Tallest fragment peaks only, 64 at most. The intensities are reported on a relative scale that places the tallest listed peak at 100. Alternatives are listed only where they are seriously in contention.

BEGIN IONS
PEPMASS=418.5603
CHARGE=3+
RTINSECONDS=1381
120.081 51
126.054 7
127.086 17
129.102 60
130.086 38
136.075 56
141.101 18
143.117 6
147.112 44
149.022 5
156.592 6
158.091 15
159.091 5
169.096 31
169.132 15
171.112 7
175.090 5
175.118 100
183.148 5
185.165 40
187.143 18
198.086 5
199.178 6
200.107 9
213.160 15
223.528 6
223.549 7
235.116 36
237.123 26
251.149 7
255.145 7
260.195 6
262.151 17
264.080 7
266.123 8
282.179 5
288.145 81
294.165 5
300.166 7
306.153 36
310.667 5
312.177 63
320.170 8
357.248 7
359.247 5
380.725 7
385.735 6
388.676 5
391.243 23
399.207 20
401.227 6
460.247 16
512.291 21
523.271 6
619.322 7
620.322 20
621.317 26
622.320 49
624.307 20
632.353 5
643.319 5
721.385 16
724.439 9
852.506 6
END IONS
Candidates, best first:
1) TYHQLVLHSR (prob. 99%)
Modified residues: none; Molecular formula: C56H88N18O15; Calculated mass: 1252.6677 Da; Explained intensity: 23%; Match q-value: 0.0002; Source protein: Zinc finger protein 217 (Zfp217, Q3U0X6); Location: 394-403; Organism: Mus musculus; Residues whose order the peaks leave open: T1-H3
Interpreted peaks: 136.075: immonium Y | 158.091: y_1-NH3 | 175.118: y_1 | 200.107: y_3²⁺ | 237.123: a_2 | 262.151: y_2 | 399.207: y_3 | 512.291: y_4 | 643.319: b_5 | 724.439: y_6 | 852.506: y_7

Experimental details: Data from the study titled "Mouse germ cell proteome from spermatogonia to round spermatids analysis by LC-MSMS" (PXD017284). Sample from Mus musculus. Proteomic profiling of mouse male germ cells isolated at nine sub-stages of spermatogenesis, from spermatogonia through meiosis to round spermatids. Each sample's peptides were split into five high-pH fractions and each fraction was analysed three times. Lysis in urea/thiourea/SDS buffer, DTT reduction, IAM alkylation, trypsin digestion; high-pH reversed-phase fractionation into five fractions; Ultimate 3000 nanoLC with Q Exactive HF data-dependent MS/MS. The digesting enzyme was trypsin. Acquisition: HCD on Q Exactive HF.